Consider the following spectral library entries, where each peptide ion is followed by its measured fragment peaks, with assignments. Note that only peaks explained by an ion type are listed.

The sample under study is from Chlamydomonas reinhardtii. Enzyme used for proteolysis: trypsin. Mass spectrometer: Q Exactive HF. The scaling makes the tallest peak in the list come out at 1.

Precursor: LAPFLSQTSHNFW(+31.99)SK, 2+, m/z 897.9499
m/z: 217.134; Int: 0.11 = internal PF-CO
m/z: 234.146; Int: 0.02 = y_2
m/z: 245.129; Int: 0.14 = internal PF
m/z: 316.165; Int: 0.03 = internal APF
m/z: 358.212; Int: 0.09 = internal PFL
m/z: 435.189; Int: 0.02 = y_3-NH3
m/z: 445.245; Int: 0.02 = internal PFLS
m/z: 452.214; Int: 0.02 = y_3
m/z: 599.284; Int: 0.05 = y_4
m/z: 627.280; Int: 0.05 = y_10²⁺
m/z: 683.824; Int: 0.03 = y_11²⁺
m/z: 713.326; Int: 0.15 = y_5
m/z: 757.361; Int: 0.06 = y_12²⁺
m/z: 797.375; Int: 0.03 = y_13-NH3²⁺
m/z: 805.885; Int: 0.43 = y_13²⁺
m/z: 937.417; Int: 0.24 = y_7
m/z: 1038.467; Int: 0.37 = y_8
m/z: 1149.496; Int: 0.09 = y_9-NH3
m/z: 1253.555; Int: 1.00 = y_10
m/z: 1366.637; Int: 0.38 = y_11
Confidence in the match: 0.90

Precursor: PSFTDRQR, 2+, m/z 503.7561
m/z: 120.081; Int: 0.02 = immonium F
m/z: 157.097; Int: 0.04 = a_2
m/z: 175.119; Int: 0.07 = y_1
m/z: 185.092; Int: 0.05 = b_2
m/z: 286.153; Int: 0.01 = y_2-NH3
m/z: 303.178; Int: 0.08 = y_2
m/z: 314.151; Int: 0.02 = b_3-H2O
m/z: 332.159; Int: 0.01 = b_3
m/z: 411.714; Int: 0.06 = y_6²⁺
m/z: 442.254; Int: 0.10 = y_3-NH3
m/z: 446.228; Int: 0.04 = y_7-H2O²⁺
m/z: 455.231; Int: 0.14 = y_7²⁺
m/z: 459.280; Int: 0.15 = y_3
m/z: 494.750; Int: 0.34 = precursor-H2O²⁺
m/z: 548.234; Int: 0.09 = b_5
m/z: 557.279; Int: 0.09 = y_4-NH3
m/z: 658.327; Int: 0.27 = y_5-NH3
m/z: 704.335; Int: 0.08 = b_6
m/z: 805.397; Int: 0.46 = y_6-NH3
m/z: 822.421; Int: 0.05 = y_6
m/z: 832.394; Int: 0.14 = b_7
m/z: 892.428; Int: 1.00 = y_7-NH3
m/z: 909.451; Int: 0.10 = y_7
Confidence in the match: 0.99